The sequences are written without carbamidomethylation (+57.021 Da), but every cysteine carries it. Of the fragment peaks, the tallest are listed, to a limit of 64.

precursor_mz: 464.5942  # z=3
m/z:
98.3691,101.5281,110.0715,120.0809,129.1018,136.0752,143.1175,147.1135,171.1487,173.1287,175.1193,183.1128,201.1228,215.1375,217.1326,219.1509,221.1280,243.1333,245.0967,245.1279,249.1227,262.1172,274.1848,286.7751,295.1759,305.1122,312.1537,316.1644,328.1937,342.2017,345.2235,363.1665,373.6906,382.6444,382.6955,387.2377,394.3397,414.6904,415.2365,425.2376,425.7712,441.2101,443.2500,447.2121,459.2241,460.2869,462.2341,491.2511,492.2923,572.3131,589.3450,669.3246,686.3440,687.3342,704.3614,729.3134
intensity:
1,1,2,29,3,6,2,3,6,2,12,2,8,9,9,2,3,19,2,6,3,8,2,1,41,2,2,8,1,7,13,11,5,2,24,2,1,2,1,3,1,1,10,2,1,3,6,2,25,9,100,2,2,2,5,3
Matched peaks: 175.1193 -> y1; 274.1848 -> y2; 345.2235 -> y3; 492.2923 -> y4; 589.3450 -> y5; 295.1759 -> y5++; 243.1333 -> b2; 342.2017 -> b3; 443.2500 -> b4; 704.3614 -> b6; 328.1937 -> y3-NH3; 425.2376 -> b4-H2O; 686.3440 -> b6-H2O; 687.3342 -> b6-NH3; 215.1375 -> a2; 173.1287 -> int(VT-CO); 183.1128 -> int(VT-H2O); 201.1228 -> int(VT); 217.1326 -> int(PF-CO); 221.1280 -> int(TF-CO); 245.1279 -> int(PF); 249.1227 -> int(TF); 262.1172 -> int(FN); 316.1644 -> int(PFA); 363.1665 -> int(TFN); 415.2365 -> int(VPFA); 462.2341 -> int(VTFN); 120.0809 -> immonium F
Candidates:
  LEVTFNVPFAVR (99%)
Mods: none | Molecular formula: C66H102N16O17 | Error: -0.1 ppm | Bond coverage: 9 of 11 | From protein: Apolipoprotein D (PSYICH_LOCUS11303, A0A9P0CYY9) | Location: 102-113 | Species: Psylliodes chrysocephalus

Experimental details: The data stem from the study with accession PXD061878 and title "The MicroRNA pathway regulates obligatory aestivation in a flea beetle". The sample material stems from Psylliodes chrysocephalus. Experimental condition: material: whole body, adult females (pool of 4). Digested with trypsin. Spectra were acquired by HCD fragmentation; the instrument was Q Exactive.